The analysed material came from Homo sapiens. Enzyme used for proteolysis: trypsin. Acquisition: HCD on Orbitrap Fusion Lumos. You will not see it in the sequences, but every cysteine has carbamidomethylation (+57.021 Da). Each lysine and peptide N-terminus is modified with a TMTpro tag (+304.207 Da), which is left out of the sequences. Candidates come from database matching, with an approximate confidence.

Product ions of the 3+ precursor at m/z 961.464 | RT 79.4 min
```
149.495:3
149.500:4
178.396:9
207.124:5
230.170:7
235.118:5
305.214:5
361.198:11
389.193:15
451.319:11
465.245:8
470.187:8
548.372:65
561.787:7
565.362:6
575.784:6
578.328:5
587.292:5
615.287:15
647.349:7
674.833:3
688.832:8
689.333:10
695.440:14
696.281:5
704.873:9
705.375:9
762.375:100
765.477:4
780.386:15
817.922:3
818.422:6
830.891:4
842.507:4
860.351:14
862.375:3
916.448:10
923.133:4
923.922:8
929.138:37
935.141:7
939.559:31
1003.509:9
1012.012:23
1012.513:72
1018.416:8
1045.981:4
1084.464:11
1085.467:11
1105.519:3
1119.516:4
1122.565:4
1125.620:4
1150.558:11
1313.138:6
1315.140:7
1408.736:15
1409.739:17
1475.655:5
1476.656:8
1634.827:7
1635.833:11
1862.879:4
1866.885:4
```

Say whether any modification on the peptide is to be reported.
Yes. Modification entry: phosphorylation on S3.

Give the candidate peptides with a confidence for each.
CLS(ph)DPGPHPEPGEGEPFFPK [0.99]

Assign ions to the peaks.
internal-PH-CO = 207.12 | internal-PH = 235.12 | cleaved tag = 305.21 | internal-PGPH = 389.19 | y1 = 451.32 | b1 = 465.25 | internal-PGEGE = 470.19 | y2 = 548.37 | b8-H3PO4²⁺ = 575.78 | b2 = 578.33 | internal-PGPHPE = 615.29 | b3-H3PO4 = 647.35 | b10-H3PO4²⁺ = 688.83 | b10-H3PO4²⁺ M+1 = 689.33 | y3 = 695.44 | y10²⁺ = 704.87 | y10²⁺ M+1 = 705.38 | b4-H3PO4 = 762.38 | y12²⁺ = 817.92 | y12²⁺ M+1 = 818.42 | y4 = 842.51 | b4 = 860.35 | b6-H3PO4 = 916.45 | y5 = 939.56 | y16-NH3²⁺ = 1003.51 | y16²⁺ = 1012.01 | b17-H2O²⁺ = 1085.47 | y7 = 1125.62 | b8-H3PO4 = 1150.56 | y10 = 1408.74 | y10 M+1 = 1409.74 | y12 = 1634.83 | y12 M+1 = 1635.83

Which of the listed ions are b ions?
b1, b2 and b4.

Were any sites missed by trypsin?
There are none.

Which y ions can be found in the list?
y1, y2, y3, y4, y5, y7, y10, y12 and y16.

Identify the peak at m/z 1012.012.
The peak at m/z 1012.012 is y16²⁺: the last 16 residues (PGPHPEPGEGEPFFPK), charge 2+.